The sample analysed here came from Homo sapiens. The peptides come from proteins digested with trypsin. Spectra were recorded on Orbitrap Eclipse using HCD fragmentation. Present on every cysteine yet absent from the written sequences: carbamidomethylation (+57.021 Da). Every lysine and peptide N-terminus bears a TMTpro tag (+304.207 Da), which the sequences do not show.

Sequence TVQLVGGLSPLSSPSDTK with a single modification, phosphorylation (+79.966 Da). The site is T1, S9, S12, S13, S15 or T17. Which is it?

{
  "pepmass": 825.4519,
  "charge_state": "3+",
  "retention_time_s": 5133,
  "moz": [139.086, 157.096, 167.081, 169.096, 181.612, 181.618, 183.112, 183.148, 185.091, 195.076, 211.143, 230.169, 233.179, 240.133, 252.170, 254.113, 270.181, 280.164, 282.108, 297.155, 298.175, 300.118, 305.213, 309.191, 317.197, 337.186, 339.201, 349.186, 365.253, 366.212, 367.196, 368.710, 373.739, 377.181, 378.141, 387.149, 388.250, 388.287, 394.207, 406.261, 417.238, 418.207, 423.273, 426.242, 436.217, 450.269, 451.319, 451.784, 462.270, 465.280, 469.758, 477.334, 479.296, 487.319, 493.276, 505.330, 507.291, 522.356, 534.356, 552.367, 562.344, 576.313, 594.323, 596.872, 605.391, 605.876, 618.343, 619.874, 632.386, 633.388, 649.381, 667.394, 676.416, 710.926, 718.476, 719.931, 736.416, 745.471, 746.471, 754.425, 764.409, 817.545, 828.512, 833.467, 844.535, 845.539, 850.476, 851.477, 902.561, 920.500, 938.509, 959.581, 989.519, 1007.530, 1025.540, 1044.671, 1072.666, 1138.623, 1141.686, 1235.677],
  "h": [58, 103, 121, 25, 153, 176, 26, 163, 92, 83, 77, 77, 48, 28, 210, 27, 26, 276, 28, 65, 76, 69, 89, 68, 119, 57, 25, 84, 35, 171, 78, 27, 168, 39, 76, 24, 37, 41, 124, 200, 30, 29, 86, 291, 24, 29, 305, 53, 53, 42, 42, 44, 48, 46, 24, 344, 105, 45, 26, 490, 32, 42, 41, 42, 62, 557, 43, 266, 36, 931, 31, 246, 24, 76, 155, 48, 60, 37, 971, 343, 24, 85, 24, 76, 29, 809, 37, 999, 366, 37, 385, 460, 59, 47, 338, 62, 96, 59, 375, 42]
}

So it is S9: TVQLVGGLS[Phospho]PLSSPSDTK. A fit to y9++ at 618.343, y7+ at 1025.540 and y8+ at 1138.623 is obtained with S9 and not with S12. With the modification on S9 there is a fit to y6+ at 938.509, y7+ at 1025.540 and y8+ at 1138.623; with it on S13 there is not. Ion(s) y4+ at 754.425, y5+ at 851.477 and y6+ at 938.509: match for S9, no match for S15.

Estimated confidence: very strong, 99%
Marked peaks: 157.096 (int(VG)), 167.081 (int(SP-H2O)), 183.148 (int(PL-CO)), 185.091 (int(SP)), 211.143 (int(PL)), 270.181 (int(LVG)), 280.164 (int(PLS-H2O)), 282.108 (int(PSD-H2O)), 298.175 (int(PLS)), 300.118 (int(PSD)), 305.213 (tag ion), 368.710 (y4-H2O++), 378.141 (int(LS[Phospho]P)), 387.149 (int(SPSD)), 406.261 (b1+), 417.238 (y5-H2O++), 426.242 (y5++), 451.319 (y1+), 469.758 (y6++), 477.334 (a2+), 487.319 (b2-H2O+), 505.330 (b2+), 534.356 (y2-H2O+), 552.367 (y2+), 605.391 (a3+), 618.343 (y9++), 633.388 (b3+), 649.381 (y3-H2O+), 667.394 (y3+), 718.476 (a4+), 736.416 (y4-H2O+), 746.471 (b4+), 754.425 (y4+), 817.545 (a5+), 828.512 (b5-NH3+), 833.467 (y5-H2O+), 845.539 (b5+), 851.477 (y5+), 902.561 (b6+), 920.500 (y6-H2O+), 938.509 (y6+), 959.581 (b7+), 1007.530 (y7-H2O+), 1025.540 (y7+), 1044.671 (a8+), 1072.666 (b8+), 1138.623 (y8+), 1141.686 (b9-H3PO4+), 1235.677 (y9+)